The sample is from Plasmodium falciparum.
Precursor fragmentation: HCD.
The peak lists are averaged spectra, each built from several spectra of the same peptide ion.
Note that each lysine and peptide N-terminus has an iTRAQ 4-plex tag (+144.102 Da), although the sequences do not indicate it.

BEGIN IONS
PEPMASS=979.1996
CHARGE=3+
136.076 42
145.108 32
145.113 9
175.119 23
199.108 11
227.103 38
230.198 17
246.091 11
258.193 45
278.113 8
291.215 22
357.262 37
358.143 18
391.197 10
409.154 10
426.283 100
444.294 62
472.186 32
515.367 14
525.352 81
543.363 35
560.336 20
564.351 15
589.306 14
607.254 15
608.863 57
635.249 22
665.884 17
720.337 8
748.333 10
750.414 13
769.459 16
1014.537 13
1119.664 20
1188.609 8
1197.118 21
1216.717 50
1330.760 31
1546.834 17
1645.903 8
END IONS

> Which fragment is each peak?
* 175.12 = y1 +R
* 564.35 = y4 +LYL
* 750.41 = y6 +GE
* 1119.66 = y8 +PK
* 560.34 = y8 2+
* 1216.72 = y9 +P
* 608.86 = y9 2+
* 1330.76 = y10 +N
* 665.88 = y10 2+
* 1546.83 = y12 +TD
* 1645.90 = y13 +V
* 1197.12 = y19 2+
* 258.19 = b1 +L
* 357.26 = b2 +V
* 444.29 = b3 +S
* 543.36 = b4 +V
* 769.46 = b6 +PE
* 1014.54 = b8 +MN
* 1188.61 = y19-NH3 2+
* 426.28 = b3-H2O
* 525.35 = b4-H2O
* 230.20 = a1
* 515.37 = a4
* 199.11 = internal PE-CO
* 227.10 = internal PE
* 246.09 = internal MN
* 278.11 = internal NY
* 358.14 = internal PEM
* 391.20 = internal NYL
* 409.15 = internal MNY
* 472.19 = internal PEMN
* 635.25 = internal PEMNY
* 748.33 = internal PEMNYL
* 136.08 = imm Y
* 145.11 = tag ion

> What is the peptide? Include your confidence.
LVSVPEMNYLVTDNPPKGELYLR, 99%

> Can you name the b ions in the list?
b1, b2, b3, b4, b6 and b8.